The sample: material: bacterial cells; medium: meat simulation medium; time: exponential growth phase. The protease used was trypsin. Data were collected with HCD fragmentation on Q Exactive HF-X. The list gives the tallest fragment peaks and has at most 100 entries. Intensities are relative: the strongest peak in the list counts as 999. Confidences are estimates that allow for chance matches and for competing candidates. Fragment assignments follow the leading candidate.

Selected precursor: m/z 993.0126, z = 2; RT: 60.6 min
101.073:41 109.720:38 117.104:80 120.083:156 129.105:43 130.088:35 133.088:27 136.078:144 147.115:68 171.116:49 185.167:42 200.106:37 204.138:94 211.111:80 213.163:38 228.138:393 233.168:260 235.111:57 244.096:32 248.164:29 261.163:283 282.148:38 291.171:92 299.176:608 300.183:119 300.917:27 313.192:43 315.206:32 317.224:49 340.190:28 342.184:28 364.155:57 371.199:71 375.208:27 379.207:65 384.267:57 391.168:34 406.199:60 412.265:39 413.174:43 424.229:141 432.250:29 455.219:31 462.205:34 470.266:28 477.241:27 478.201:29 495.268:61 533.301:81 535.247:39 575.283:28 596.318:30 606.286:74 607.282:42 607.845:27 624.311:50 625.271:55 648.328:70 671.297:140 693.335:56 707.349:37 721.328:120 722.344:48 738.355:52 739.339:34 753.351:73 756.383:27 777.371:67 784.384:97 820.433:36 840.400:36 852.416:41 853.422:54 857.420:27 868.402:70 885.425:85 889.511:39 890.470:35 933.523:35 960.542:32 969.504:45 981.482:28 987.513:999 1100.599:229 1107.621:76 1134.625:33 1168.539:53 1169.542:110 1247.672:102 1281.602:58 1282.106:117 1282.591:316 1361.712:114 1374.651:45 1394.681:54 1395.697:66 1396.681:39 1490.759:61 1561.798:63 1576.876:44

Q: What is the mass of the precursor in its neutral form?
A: Evaluating 2 × (m/z − 1.00728) gives 1984.011 Da.

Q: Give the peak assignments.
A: 147.115 -> y1 +K | 204.138 -> y2 +G | 317.224 -> y3 +I | 432.250 -> y4 +D | 533.301 -> y5 +T | 648.328 -> y6 +D | 777.371 -> y7 +E | 987.513 -> y9 +PI | 1100.599 -> y10 +I | 1247.672 -> y11 +F | 1361.712 -> y12 +N | 1490.759 -> y13 +E | 1561.798 -> y14 +A | 261.163 -> b2 +FL | 424.229 -> b3 +Y | 495.268 -> b4 +A | 624.311 -> b5 +E | 738.355 -> b6 +N | 885.425 -> b7 +F | 129.105 -> y1-H2O | 130.088 -> y1-NH3 | 969.504 -> y9-H2O | 721.328 -> b6-NH3 | 868.402 -> b7-NH3 | 981.482 -> b8-NH3 | 233.168 -> a2 | 596.318 -> a5 | 171.116 -> int(IG) | 235.111 -> int(YA) | 244.096 -> int(EN) | 340.190 -> int(PIE) | 364.155 -> int(YAE) | 375.208 -> int(NFI) | 391.168 -> int(ENF) | 455.219 -> int(PIED) | 462.205 -> int(AENF) | 477.241 -> int(LYAE) | 478.201 -> int(YAEN) | 671.297 -> int(PIEDTD) | 120.083 -> immonium F | 136.078 -> immonium Y

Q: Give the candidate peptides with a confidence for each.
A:
  FLYAENFIPIEDTDIGK | almost certain
Likely also present: VQALPEGEYYYHEILGC[Carbamidomethyl]VVFAEDGSK (3+, m/z 991.82): 228.138 -> b2 | 291.171 -> y3 | 299.176 -> b3 | 406.199 -> y4 | 412.265 -> b4 | 535.247 -> y5 | 753.351 -> y7